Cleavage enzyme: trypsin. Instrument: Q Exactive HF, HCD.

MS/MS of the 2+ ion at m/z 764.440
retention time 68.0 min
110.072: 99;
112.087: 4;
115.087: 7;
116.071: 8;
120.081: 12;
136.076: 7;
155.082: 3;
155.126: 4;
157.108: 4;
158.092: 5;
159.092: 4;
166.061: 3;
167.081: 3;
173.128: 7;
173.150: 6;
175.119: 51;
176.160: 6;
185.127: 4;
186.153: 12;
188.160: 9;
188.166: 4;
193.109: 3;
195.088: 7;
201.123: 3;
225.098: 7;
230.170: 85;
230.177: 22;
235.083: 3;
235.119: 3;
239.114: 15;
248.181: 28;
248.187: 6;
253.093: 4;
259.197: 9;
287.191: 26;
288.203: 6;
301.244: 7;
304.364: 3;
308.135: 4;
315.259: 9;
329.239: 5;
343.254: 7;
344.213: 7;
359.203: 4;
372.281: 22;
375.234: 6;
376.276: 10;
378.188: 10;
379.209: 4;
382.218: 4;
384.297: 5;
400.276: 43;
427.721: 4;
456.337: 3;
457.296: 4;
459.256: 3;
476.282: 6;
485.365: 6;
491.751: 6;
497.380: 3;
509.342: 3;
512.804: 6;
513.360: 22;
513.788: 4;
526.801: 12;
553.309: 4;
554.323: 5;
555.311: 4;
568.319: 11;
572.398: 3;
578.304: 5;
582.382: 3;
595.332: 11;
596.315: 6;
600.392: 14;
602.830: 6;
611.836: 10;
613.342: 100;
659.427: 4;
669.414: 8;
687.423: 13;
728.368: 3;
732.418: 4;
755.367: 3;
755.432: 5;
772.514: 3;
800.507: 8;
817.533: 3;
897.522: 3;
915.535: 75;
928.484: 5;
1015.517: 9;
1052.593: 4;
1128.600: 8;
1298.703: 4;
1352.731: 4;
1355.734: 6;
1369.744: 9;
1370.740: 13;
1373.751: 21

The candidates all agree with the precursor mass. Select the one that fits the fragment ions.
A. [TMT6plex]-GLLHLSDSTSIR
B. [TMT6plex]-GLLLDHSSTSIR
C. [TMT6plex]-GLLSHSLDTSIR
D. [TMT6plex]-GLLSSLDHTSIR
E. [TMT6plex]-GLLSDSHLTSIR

Best fit: D
In terms of matched b and y ions, the counts are 11 for A, 11 for B, 13 for C, 18 for D and 13 for E.

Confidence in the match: 99%
Peak labels:
mz,ion
110.072,imm(H)
112.087,imm(R-NH3)
157.108,y1-H2O+
158.092,y1-NH3+
173.128,internal LS-CO
175.119,y1+
201.123,internal LS
225.098,internal DH-CO
230.170,intact tag
239.114,internal HT
253.093,internal DH
259.197,a1+
287.191,b1+
288.203,y2+
372.281,a2+
375.234,y3+
400.276,b2+
459.256,y4-NH3+
476.282,y4+
485.365,a3+
513.360,b3+
526.801,b8++
568.319,b9-H2O++
572.398,a4+
582.382,b4-H2O+
595.332,y5-H2O+
596.315,y5-NH3+
600.392,b4+
611.836,b10-H2O++
613.342,y5+
659.427,a5+
669.414,b5-H2O+
687.423,b5+
728.368,y6+
755.432,precursor-H2O++
772.514,a6+
800.507,b6+
897.522,b7-H2O+
915.535,b7+
928.484,y8+
1015.517,y9+
1052.593,b8+
1128.600,y10+